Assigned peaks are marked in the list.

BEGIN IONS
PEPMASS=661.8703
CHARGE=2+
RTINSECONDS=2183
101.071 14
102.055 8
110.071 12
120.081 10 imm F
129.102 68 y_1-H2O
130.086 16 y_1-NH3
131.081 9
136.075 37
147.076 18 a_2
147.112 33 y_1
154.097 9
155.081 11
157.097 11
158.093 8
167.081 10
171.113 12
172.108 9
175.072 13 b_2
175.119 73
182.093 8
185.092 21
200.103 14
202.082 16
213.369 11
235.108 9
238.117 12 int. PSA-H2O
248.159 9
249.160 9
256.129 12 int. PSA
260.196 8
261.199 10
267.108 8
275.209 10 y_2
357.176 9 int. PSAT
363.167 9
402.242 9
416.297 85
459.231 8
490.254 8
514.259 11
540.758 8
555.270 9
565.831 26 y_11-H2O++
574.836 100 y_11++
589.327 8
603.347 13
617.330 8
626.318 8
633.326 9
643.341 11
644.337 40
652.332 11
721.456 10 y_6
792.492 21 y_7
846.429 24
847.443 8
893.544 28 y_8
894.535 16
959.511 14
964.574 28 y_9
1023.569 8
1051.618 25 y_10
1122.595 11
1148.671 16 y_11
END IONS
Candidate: SSPSATALSFVKK
ID confidence: almost certain, 99%
Monoisotopic mass: 1321.7242 Da; Explained intensity: 40%; Cleavages seen: 8 of 12

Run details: Species sampled: Maribacter sp. MAR_2009_72. Experimental condition: strain: MAR_2009_72 (DSM 29384); material: cells; medium: HaHa_100V with 0.3 g/L casamino acids; treatment: galactose; dose: 2 g/L; time: harvest at OD600 0.25. Peptides were generated by digestion with trypsin. The measurements used Q Exactive HF as the mass spectrometer and HCD for fragmentation.